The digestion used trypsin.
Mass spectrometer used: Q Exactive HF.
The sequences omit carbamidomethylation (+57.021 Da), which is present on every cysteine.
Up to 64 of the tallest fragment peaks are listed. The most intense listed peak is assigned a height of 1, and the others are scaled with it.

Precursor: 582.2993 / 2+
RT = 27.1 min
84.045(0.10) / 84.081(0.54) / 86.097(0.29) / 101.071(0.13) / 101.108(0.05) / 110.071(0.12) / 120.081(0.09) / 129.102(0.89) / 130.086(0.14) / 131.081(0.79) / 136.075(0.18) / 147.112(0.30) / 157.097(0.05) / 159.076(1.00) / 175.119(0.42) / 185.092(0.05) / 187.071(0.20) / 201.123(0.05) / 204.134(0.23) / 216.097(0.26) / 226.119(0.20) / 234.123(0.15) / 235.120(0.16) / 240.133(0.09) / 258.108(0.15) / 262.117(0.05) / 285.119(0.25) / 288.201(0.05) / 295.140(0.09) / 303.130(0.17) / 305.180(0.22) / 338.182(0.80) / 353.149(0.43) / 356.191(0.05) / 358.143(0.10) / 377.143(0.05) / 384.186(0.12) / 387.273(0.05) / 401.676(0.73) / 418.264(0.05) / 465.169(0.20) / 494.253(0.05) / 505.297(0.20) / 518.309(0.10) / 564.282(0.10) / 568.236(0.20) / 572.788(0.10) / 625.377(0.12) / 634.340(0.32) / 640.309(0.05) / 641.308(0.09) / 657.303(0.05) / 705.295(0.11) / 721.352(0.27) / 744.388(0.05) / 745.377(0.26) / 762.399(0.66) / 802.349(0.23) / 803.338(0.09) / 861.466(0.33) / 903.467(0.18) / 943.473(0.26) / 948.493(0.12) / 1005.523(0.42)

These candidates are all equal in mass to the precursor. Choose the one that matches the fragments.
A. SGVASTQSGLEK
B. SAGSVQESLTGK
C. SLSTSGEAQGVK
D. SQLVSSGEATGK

B fits best. Matched b and y ions by option: 2 for A, 13 for B, 2 for C and 5 for D.

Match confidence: 0.99
Fragment assignments: b2 159.08, y1-H2O 129.10, a2 131.08, y7 762.40, K-NH3 immonium 84.08, y10 1005.52, y8 861.47, y6 634.34, y1 147.11, L/I immonium 86.10, b3 216.10, y7-NH3 745.38, b4-H2O 285.12, y2 204.13, y3 305.18, y5 505.30, b4 303.13, internal-QE 258.11, y1-NH3 130.09, Q immonium 101.07, y9 948.49, b5-H2O 384.19, E-H2O immonium 84.05, y10-H2O²⁺ 494.25, y4 418.26, internal-SL 201.12, K immonium 101.11, y7-H2O 744.39